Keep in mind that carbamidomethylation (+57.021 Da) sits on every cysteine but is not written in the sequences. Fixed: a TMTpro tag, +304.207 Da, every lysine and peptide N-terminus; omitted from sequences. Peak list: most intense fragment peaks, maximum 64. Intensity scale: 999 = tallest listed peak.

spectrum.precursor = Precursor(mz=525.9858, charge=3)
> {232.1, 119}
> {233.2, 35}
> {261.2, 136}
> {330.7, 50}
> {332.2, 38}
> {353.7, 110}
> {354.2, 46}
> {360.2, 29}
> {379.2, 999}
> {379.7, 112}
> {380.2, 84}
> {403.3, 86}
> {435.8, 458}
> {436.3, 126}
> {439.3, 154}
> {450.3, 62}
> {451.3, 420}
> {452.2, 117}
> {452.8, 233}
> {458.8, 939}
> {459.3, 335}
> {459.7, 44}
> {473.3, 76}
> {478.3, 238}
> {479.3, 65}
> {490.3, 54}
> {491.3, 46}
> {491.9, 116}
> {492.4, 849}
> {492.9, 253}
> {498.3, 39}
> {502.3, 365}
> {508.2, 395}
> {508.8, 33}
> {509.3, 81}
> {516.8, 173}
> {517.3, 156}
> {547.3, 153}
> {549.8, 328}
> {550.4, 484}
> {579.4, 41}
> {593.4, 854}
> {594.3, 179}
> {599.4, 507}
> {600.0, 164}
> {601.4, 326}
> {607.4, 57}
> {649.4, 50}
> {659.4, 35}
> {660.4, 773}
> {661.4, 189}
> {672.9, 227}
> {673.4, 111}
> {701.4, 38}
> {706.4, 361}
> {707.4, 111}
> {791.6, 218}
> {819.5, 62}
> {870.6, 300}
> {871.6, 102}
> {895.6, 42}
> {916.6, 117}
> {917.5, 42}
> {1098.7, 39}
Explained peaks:
232.1 → y_2
379.2 → y_3
478.3 → y_4
593.4 → y_5
706.4 → y_6
353.7 → y_6^2
819.5 → y_7
916.6 → y_8
458.8 → y_8^2
547.3 → b_2
660.4 → b_3
870.6 → b_5
435.8 → b_5^2
492.4 → b_6^2
1098.7 → b_7
549.8 → b_7^2
599.4 → b_8^2
672.9 → b_9^2
701.4 → b_10^2
479.3 → y_4 isotope
594.3 → y_5 isotope
661.4 → b_3 isotope
707.4 → y_6 isotope
871.6 → b_5 isotope
917.5 → y_8 isotope
Call: IELPLLDVFGR
Probability: 99%
Alternatives: none close
Monoisotopic mass: 1574.9357 Da; Mass error: -0.1 ppm; Share of listed intensity explained: 60%; Bonds covered: 9 of 10; Precursor neutral mass: 1574.936 Da; Order not shown by the fragments: I1-E2

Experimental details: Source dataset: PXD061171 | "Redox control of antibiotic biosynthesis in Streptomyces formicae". Sample organism: Streptomyces formicae. Experimental condition: material: whole-cell biomass; medium: SFM agar; time: 5 days growth. The enzyme used for digestion was trypsin. Setup: Orbitrap Eclipse, CID. Low-resolution MS/MS; allow 0.5 m/z on fragment masses.